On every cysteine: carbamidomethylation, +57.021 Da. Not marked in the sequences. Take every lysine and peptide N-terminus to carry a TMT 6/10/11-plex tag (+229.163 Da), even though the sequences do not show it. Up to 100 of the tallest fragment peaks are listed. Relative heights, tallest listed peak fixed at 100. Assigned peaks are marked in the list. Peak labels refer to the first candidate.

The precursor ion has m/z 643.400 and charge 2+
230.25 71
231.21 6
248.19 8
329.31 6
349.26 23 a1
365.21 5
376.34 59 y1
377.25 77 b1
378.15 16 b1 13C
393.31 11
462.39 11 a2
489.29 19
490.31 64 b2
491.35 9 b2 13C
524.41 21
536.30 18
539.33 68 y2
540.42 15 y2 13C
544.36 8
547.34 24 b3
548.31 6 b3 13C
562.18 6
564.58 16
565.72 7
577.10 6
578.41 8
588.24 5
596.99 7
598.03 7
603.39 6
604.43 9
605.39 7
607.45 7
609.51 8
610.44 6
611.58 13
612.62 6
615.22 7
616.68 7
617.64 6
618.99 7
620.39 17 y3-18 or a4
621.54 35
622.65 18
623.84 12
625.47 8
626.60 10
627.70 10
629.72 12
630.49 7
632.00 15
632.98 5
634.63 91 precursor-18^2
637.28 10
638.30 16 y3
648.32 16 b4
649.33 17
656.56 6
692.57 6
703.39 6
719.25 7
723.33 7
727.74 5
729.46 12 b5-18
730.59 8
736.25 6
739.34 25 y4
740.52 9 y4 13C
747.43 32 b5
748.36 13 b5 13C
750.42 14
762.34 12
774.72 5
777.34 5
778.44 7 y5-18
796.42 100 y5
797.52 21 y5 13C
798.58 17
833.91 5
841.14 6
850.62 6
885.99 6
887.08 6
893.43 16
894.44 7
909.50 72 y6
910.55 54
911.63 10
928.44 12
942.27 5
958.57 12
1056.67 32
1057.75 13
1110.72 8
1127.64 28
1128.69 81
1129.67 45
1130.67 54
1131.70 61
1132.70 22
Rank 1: FLGTVYK (confidence 99%)
Modifications: only the fixed ones; Elemental formula: C57[13C]8H102N10[15N]2O14; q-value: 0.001; Source protein: Propionyl-CoA carboxylase alpha chain, mitochondrial (PCCA, P05165); Protein positions: 629-635; Measured neutral mass: 1284.785 Da; Order taken from the database: none

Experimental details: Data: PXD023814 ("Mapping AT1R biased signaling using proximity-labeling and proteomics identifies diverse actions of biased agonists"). Source species: Homo sapiens. Experimental condition: material: cells (streptavidin-enriched proximity-labeled proteins); genotype: doxycycline-inducible AT1R-APEX overexpression; extract: biotin-streptavidin enrichment; method: TMT multiplexed labeling, Orbitrap. Peptides were generated by digestion with trypsin. Fragmentation type: CID. The fragment scans are low resolution (about ±0.5 m/z).